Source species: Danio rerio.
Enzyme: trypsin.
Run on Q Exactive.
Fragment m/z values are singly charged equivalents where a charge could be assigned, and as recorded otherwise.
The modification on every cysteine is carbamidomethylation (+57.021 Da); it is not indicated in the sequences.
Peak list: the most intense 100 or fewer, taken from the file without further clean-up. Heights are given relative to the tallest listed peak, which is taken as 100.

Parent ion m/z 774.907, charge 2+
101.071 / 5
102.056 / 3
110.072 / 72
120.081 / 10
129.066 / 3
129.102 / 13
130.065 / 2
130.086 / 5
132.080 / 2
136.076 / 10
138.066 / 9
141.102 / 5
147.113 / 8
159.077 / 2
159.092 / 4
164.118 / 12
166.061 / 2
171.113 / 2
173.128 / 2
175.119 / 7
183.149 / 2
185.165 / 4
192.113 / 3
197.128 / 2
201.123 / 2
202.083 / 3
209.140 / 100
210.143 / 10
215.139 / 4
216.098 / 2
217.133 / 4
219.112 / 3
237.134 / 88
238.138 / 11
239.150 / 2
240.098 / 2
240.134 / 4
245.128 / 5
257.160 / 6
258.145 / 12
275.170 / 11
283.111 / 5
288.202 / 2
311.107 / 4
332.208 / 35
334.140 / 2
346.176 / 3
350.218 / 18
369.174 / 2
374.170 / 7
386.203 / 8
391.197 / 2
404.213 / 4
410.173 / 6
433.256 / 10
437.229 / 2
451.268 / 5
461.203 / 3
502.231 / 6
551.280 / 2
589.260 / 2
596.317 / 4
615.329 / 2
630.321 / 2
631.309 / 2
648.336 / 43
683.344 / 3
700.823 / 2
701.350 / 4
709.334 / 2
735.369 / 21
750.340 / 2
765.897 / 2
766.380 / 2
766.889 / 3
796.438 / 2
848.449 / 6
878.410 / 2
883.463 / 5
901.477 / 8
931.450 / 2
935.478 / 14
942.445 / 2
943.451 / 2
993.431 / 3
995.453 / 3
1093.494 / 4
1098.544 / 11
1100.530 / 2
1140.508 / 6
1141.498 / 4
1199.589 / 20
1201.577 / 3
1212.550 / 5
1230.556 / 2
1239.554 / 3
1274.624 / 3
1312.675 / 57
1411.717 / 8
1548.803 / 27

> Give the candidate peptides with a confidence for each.
HVITYSISPFEQK [secure, 99%]

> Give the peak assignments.
* 147.113 = y1
* 275.170 = y2
* 404.213 = y3
* 551.280 = y4
* 648.336 = y5
* 735.369 = y6
* 848.449 = y7
* 935.478 = y8
* 1098.544 = y9
* 1199.589 = y10
* 1312.675 = y11
* 237.134 = b2
* 350.218 = b3
* 451.268 = b4
* 701.350 = b6
* 901.477 = b8
* 1274.624 = b11
* 129.102 = y1-H2O
* 130.086 = y1-NH3
* 257.160 = y2-H2O
* 258.145 = y2-NH3
* 386.203 = y3-H2O
* 630.321 = y5-H2O
* 631.309 = y5-NH3
* 332.208 = b3-H2O
* 433.256 = b4-H2O
* 596.317 = b5-H2O
* 683.344 = b6-H2O
* 796.438 = b7-H2O
* 883.463 = b8-H2O
* 209.140 = a2
* 765.897 = prec-H2O++
* 766.380 = prec-NH3++
* 1548.803 = prec
* 173.128 = SI-CO internal
* 197.128 = IT-H2O internal
* 201.123 = SI internal
* 215.139 = IT internal
* 217.133 = PF-CO internal
* 245.128 = PF internal
* 374.170 = PFE internal
* 461.203 = SPFE internal
* 502.231 = PFEQ internal
* 101.071 = Imm-Q
* 102.056 = Imm-E
* 110.072 = Imm-H
* 120.081 = Imm-F
* 136.076 = Imm-Y
* 210.143 = a2 isotope
* 238.138 = b2 isotope

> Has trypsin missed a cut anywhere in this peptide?
It has none.

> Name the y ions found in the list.
y1, y2, y3, y4, y5, y6, y7, y8, y9, y10 and y11.

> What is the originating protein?
Cytochrome b-c1 complex subunit 8 (uqcrq, F1QEJ5), residues 13 to 25.

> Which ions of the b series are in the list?
b2, b3, b4, b6, b8 and b11.